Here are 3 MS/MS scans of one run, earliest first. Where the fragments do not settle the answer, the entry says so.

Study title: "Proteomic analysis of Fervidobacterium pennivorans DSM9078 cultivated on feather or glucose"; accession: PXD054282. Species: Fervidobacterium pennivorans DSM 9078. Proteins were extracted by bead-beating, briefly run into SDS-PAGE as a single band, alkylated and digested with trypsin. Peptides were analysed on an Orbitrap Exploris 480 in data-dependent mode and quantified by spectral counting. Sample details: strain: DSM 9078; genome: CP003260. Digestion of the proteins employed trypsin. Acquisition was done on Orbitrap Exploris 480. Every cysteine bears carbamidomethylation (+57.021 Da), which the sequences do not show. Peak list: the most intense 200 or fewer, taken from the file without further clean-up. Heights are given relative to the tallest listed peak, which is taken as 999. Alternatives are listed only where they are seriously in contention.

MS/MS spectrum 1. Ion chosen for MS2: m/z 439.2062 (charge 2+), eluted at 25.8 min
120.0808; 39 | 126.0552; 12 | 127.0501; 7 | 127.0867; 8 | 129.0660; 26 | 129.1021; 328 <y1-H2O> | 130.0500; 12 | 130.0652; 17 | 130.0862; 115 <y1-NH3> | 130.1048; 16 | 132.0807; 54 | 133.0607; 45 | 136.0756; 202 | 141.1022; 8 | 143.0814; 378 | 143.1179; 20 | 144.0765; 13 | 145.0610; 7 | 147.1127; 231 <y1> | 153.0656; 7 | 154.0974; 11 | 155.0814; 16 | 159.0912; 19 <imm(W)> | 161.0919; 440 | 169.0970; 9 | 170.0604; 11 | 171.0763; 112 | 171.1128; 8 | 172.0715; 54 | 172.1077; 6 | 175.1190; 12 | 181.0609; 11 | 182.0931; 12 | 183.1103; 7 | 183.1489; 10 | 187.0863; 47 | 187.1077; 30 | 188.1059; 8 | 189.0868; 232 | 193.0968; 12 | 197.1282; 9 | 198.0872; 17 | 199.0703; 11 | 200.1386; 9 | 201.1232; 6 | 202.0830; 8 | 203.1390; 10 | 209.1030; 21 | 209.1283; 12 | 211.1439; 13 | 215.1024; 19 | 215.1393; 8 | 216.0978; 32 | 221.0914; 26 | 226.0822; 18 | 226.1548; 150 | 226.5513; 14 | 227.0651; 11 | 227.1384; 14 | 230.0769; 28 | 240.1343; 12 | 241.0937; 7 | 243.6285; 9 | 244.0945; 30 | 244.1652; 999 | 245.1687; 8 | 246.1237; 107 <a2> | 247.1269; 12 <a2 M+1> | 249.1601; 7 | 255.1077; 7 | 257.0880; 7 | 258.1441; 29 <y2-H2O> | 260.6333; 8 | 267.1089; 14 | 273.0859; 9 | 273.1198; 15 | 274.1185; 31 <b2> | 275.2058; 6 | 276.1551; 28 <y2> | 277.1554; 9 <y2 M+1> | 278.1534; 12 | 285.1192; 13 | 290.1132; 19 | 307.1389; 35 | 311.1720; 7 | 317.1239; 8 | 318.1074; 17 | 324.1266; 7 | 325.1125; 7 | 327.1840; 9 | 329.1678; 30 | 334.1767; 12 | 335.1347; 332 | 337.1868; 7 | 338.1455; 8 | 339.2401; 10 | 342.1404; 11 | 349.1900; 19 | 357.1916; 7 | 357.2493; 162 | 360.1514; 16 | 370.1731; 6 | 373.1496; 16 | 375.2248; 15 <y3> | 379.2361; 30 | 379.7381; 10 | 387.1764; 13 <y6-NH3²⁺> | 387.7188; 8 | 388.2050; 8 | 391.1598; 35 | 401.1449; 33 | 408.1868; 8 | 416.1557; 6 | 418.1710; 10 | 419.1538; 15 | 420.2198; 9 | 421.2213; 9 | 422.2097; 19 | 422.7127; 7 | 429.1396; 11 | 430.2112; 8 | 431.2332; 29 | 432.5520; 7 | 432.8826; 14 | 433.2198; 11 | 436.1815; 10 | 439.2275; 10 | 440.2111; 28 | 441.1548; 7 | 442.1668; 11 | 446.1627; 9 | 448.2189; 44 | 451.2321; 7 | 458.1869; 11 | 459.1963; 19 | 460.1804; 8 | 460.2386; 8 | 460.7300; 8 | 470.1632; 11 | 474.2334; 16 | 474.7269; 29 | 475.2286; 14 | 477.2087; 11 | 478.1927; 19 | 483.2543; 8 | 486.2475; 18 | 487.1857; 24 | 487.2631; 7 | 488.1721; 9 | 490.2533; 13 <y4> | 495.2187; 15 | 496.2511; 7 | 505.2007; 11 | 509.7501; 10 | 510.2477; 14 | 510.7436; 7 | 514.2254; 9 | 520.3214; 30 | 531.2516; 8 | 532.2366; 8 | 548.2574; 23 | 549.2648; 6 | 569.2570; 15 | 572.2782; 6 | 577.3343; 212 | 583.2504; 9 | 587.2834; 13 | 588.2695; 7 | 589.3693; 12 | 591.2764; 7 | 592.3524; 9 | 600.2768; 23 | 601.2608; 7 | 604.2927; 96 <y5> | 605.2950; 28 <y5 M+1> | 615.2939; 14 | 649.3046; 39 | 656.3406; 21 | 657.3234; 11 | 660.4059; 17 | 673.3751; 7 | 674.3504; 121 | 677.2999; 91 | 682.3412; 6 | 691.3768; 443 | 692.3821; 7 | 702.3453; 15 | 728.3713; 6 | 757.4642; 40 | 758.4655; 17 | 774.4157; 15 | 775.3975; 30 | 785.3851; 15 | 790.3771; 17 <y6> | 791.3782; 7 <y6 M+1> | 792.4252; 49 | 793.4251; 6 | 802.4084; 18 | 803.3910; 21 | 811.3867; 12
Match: SWNDVEK
P(correct): 90%
Monoisotopic mass: 876.3977 Da; Peptide ends: one end was not made by the enzyme; Residues the ladder does not order: none

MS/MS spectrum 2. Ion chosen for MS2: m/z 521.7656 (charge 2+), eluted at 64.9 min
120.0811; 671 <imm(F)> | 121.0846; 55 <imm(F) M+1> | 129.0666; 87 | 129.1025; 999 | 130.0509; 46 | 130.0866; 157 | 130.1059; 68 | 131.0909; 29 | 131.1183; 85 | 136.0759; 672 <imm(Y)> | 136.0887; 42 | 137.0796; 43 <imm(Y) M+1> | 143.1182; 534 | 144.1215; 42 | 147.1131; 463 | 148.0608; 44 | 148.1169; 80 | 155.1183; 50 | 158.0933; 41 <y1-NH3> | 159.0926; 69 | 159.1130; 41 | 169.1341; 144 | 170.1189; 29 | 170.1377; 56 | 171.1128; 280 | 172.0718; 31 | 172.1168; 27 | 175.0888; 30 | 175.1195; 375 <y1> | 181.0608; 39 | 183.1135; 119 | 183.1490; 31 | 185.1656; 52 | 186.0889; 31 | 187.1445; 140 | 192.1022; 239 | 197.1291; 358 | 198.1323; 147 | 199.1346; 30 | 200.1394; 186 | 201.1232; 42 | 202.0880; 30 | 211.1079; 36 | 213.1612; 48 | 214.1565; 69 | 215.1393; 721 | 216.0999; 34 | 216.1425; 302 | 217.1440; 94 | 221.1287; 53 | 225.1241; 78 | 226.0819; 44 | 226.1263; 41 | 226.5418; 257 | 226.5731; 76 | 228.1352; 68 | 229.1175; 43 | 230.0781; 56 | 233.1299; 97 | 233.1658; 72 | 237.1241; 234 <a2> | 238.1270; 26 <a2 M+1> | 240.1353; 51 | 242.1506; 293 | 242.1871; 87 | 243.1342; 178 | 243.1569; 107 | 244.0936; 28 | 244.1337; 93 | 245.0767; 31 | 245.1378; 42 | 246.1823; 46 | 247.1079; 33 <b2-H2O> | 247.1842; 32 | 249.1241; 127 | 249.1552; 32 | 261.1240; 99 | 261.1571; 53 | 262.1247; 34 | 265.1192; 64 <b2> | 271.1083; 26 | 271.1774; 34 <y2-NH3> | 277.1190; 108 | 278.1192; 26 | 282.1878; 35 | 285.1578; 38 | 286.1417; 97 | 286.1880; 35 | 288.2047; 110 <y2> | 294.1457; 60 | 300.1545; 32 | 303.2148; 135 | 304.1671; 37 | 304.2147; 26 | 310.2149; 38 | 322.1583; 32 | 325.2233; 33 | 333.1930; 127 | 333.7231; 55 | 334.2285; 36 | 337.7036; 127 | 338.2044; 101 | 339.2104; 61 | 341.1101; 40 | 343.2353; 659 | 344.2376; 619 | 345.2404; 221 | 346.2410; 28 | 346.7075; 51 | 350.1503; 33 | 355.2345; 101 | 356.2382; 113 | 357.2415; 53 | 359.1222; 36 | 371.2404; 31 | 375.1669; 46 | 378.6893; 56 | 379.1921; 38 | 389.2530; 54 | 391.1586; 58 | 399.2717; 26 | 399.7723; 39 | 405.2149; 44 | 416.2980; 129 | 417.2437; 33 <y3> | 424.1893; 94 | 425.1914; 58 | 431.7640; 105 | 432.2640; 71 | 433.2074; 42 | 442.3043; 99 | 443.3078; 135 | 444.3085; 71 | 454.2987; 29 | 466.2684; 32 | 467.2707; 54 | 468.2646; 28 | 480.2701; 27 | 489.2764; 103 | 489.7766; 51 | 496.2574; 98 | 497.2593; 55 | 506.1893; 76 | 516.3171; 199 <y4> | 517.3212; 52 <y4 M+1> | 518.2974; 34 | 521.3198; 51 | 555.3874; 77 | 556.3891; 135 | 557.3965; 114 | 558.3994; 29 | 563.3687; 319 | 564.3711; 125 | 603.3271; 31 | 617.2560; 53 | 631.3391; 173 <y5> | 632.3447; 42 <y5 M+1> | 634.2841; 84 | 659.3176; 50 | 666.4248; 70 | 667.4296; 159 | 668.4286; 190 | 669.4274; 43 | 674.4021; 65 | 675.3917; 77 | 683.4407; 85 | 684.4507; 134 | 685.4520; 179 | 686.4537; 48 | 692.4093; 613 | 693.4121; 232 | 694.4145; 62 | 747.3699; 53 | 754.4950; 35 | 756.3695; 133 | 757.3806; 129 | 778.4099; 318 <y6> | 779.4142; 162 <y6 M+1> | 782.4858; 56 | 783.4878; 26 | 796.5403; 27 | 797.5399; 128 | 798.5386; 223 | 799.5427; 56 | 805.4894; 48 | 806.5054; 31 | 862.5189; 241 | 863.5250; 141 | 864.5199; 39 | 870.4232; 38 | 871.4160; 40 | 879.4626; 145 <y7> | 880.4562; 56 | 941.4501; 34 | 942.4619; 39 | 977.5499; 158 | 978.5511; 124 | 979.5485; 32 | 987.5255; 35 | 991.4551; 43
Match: YTFDVEIR
P(correct): 85%
Other contenders: another sequence or form (prob. 15%)
Monoisotopic mass: 1041.5131 Da; Peptide ends: one end was not made by the enzyme; Residues the ladder does not order: none

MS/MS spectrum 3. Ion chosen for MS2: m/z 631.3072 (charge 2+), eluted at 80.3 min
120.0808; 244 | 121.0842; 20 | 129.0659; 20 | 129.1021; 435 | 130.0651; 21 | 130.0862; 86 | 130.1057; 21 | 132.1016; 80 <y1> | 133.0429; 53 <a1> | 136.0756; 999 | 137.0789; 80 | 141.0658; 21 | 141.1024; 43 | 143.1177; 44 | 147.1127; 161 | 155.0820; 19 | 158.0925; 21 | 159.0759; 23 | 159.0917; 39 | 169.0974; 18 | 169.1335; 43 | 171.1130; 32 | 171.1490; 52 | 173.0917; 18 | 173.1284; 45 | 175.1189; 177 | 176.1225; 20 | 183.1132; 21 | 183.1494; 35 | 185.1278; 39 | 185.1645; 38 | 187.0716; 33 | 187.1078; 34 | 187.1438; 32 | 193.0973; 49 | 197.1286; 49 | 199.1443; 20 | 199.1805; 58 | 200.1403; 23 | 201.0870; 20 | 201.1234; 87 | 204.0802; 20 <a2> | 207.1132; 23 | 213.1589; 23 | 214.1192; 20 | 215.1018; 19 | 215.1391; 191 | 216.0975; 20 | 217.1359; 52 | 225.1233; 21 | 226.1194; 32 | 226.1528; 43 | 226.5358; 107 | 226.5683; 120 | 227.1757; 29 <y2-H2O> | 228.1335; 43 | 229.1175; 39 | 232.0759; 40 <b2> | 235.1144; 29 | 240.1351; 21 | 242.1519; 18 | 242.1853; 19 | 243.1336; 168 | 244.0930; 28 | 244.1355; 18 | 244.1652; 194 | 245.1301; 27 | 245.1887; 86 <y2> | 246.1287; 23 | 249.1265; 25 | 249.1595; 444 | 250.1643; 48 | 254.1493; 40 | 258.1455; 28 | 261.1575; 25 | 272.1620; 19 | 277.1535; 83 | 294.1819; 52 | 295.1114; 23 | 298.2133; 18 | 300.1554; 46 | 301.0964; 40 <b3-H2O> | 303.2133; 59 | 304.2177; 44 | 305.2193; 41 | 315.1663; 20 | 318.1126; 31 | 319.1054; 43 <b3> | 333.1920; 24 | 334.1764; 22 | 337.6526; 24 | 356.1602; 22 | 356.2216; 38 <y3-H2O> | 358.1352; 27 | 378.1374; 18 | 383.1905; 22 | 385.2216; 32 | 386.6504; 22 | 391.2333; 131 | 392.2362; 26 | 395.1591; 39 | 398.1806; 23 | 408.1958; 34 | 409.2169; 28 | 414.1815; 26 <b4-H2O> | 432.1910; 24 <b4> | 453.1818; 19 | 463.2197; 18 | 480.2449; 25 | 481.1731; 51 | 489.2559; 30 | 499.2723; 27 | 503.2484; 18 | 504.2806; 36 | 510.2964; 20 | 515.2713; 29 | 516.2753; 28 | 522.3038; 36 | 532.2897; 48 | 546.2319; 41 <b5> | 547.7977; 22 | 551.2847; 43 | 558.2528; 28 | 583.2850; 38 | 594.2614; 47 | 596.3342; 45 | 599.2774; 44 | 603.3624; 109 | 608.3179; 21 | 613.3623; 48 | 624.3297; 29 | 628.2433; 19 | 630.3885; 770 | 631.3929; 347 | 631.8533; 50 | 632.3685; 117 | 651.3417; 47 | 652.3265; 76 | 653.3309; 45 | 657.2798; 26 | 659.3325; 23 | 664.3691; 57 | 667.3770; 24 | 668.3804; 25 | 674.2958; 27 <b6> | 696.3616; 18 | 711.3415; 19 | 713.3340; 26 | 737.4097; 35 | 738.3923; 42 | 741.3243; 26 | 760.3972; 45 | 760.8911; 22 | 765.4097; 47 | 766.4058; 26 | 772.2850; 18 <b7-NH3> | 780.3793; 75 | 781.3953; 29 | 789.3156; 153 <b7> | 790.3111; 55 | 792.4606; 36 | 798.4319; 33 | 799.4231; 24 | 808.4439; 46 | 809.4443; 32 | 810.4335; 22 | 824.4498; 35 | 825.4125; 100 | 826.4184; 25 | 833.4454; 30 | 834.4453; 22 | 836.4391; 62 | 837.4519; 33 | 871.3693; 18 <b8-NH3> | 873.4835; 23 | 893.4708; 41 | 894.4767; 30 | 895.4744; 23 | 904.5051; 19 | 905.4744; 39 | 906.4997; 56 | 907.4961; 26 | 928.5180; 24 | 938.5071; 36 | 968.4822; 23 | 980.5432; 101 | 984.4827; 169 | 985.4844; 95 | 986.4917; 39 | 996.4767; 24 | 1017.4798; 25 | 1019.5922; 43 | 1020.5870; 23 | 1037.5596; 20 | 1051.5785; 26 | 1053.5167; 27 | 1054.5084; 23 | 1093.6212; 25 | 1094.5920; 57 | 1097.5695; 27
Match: CASLNQDVEIL
P(correct): 75%
Other contenders: another sequence or form (prob. 25%)